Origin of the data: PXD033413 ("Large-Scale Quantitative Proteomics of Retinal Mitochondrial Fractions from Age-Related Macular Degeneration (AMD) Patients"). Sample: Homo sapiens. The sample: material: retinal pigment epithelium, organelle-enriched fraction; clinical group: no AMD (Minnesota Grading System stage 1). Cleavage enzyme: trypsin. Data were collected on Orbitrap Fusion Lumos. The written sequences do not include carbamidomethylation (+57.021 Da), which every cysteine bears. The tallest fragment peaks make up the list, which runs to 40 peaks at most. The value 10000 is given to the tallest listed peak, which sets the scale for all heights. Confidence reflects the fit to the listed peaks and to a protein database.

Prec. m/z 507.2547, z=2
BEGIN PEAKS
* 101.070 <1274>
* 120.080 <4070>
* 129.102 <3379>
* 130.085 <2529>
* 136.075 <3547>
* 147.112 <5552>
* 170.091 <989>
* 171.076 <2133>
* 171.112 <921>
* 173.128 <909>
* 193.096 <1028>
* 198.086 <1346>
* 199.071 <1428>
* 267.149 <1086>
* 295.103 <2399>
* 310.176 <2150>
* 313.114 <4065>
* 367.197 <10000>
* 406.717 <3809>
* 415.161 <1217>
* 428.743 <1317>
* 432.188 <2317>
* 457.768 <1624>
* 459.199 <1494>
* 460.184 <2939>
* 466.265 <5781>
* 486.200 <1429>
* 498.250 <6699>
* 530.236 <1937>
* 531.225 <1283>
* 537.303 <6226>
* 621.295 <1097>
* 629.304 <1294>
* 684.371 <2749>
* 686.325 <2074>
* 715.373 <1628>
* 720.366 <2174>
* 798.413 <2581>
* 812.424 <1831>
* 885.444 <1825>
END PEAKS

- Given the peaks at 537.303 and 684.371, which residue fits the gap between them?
  The interval measures 147.068 and matches phenylalanine (F), residue mass 147.068.

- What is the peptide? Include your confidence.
  QSNFAVGYK
Assignment confidence: high, 99%
Also possible: none found

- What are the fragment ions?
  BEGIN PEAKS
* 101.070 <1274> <a1>
* 120.080 <4070> <Imm-F>
* 129.102 <3379> <y1-H2O>
* 130.085 <2529> <y1-NH3>
* 136.075 <3547> <Imm-Y>
* 147.112 <5552> <y1>
* 170.091 <989> <?>
* 171.076 <2133> <?>
* 171.112 <921> <AV internal>
* 173.128 <909> <?>
* 193.096 <1028> <?>
* 198.086 <1346> <b2-H2O>
* 199.071 <1428> <b2-NH3>
* 267.149 <1086> <?>
* 295.103 <2399> <?>
* 310.176 <2150> <y2>
* 313.114 <4065> <b3-NH3>
* 367.197 <10000> <y3>
* 406.717 <3809> <?>
* 415.161 <1217> <?>
* 428.743 <1317> <?>
* 432.188 <2317> <?>
* 457.768 <1624> <?>
* 459.199 <1494> <b4-H2O>
* 460.184 <2939> <b4-NH3>
* 466.265 <5781> <y4>
* 486.200 <1429> <?>
* 498.250 <6699> <prec-H2O++>
* 530.236 <1937> <b5-H2O>
* 531.225 <1283> <?>
* 537.303 <6226> <y5>
* 621.295 <1097> <?>
* 629.304 <1294> <b6-H2O>
* 684.371 <2749> <y6>
* 686.325 <2074> <b7-H2O>
* 715.373 <1628> <?>
* 720.366 <2174> <?>
* 798.413 <2581> <y7>
* 812.424 <1831> <?>
* 885.444 <1825> <y8>
END PEAKS

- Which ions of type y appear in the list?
  y1, y2, y3, y4, y5, y6, y7 and y8.

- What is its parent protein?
  Non-selective voltage-gated ion channel VDAC1 (VDAC1, P21796), residues 166 to 174.

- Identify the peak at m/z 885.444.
  That's y8 at m/z 885.444, in other words the last 8 residues (SNFAVGYK), charge 1+.

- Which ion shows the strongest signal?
  That's y3 at m/z 367.197, in other words the last 3 residues (GYK), charge 1+.